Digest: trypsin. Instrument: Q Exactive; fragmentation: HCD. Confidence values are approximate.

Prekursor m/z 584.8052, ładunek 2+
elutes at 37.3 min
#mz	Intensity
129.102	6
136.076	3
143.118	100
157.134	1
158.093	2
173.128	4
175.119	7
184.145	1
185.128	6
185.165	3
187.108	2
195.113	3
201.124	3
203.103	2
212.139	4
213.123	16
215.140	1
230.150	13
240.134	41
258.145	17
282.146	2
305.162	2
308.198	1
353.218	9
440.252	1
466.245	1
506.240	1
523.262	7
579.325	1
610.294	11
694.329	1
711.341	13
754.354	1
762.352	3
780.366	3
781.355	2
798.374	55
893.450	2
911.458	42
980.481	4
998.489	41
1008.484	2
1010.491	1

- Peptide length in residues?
  Residue count: 11.

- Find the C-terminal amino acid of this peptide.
  Arginine (R)

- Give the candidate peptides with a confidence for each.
  [Carbamidomethyl]-ISISTSGGSFR
Estimated probability: 0.85

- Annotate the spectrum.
  y1 +R = 175.119, y4 +GSF = 466.245, y5 +G = 523.262, y6 +S = 610.294, y7 +T = 711.341, y8 +S = 798.374, y9 +I = 911.458, y10 +S = 998.489, b2 +[Carbamidomethyl]-IS = 258.145, y1-NH3 = 158.093, y2-NH3 = 305.162, y5-NH3 = 506.240, y8-H2O = 780.366, y8-NH3 = 781.355, y9-H2O = 893.450, y10-H2O = 980.481, b2-H2O = 240.134, b3-H2O = 353.218, b4-H2O = 440.252, a1 = 143.118, a2 = 230.150, internal SI-CO = 173.128, internal SI = 201.124

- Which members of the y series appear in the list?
  y1, y4, y5, y6, y7, y8, y9 and y10.

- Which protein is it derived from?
  Keratin, type II cytoskeletal 5 (KRT5, P13647), residues 74 to 84.

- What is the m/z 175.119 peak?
  m/z 175.119 is due to y1, that is, the last residue (R), charge 1+.

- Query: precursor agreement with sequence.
  Calculated m/z: 584.8015; error: +6.4 ppm.